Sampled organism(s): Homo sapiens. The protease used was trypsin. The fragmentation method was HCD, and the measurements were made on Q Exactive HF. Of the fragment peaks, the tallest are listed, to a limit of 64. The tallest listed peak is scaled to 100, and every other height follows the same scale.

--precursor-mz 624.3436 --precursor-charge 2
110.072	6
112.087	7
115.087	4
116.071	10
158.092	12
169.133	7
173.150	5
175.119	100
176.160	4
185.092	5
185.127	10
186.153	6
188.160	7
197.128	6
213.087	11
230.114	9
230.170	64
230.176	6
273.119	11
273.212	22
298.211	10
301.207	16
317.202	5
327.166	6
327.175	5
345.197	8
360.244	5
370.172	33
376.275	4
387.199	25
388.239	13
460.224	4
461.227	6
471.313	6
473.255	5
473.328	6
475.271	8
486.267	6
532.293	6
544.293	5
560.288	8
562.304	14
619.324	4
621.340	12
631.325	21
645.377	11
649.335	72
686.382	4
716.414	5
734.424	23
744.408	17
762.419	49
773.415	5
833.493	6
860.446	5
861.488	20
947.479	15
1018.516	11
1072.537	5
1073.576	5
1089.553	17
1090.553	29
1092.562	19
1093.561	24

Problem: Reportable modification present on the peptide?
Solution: Yes. The peptide carries the following: a TMT 6/10/11-plex tag on the N-terminus.

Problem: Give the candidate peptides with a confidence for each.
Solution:
- (tmt)-ASSSSLVPDR [99%]

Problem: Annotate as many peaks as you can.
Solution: y1 = 175.119; b5 = 649.335; cleaved tag = 230.170; b6 = 762.419; y3-NH3 = 370.172; y3 = 387.199; a6 = 734.424; a1 = 273.212; b5-H2O = 631.325; b7 = 861.488; b6-H2O = 744.408; b1 = 301.207; y9 = 947.479; b4 = 562.304; b2 = 388.239; a5 = 621.340; y1-NH3 = 158.092; y2-NH3 = 273.119; internal PD = 213.087; b3 = 475.271; R-NH3 immonium = 112.087; internal VP-CO = 169.133; a7 = 833.493; internal VP = 197.128; y4 = 486.267; y8 = 860.446; b9 = 1073.576; b4-H2O = 544.293; a2 = 360.244; y7 = 773.415; internal PD-CO = 185.092; y6 = 686.382

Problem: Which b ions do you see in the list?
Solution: b1, b2, b3, b4, b5, b6, b7 and b9.